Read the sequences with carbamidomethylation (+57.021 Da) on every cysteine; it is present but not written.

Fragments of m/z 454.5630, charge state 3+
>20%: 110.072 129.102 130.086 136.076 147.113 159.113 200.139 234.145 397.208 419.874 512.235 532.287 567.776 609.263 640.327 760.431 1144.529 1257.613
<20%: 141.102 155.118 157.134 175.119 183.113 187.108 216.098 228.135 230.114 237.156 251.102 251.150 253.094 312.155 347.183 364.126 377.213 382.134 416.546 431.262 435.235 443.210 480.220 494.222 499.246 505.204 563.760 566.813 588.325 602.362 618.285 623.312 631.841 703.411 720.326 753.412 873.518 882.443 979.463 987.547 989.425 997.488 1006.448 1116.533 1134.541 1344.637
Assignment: NLHN[+0.9840]EIKDYSK (0.99)
PTMs: deamidation on N4
Chemical formula: C59H92N16O21
Precursor mass error: +3.6 ppm
Explained intensity: 58%
Protein: PH domain-containing protein (SMACR_06313, A0A8S9A2Y7)
Position in protein: 131-141
Observed mass: 1360.667 Da
Fragment annotation:
147.113  y1+
234.145  y2+
397.208  y3+
512.235  y4+
640.327  y5+
753.412  y6+
377.213  y6++
997.488  y8+
499.246  y8++
1134.541  y9+
567.776  y9++
416.546  y10+++
228.135  b2+
480.220  b4+
609.263  b5+
129.102  y1-H2O+
130.086  y1-NH3+
494.222  y4-H2O+
312.155  y5-NH3++
1116.533  y9-H2O+
347.183  b3-H2O+
200.139  a2+
251.102  internal YS
251.150  internal LH
253.094  internal HN[+0.9840]
364.126  internal HN[+0.9840]E-H2O
382.134  internal HN[+0.9840]E
110.072  imm H
136.076  imm Y

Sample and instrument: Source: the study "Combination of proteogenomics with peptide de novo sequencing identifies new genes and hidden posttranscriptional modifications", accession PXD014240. Derived from Sordaria macrospora. Conditions of this sample: strain: R19027 (wild type); genotype: wild type; genome: PRJNA391581; material: mycelium; time: 7 days; medium: BMM liquid medium; method: trypsin digestion, pH 8. The proteins were cleaved with trypsin.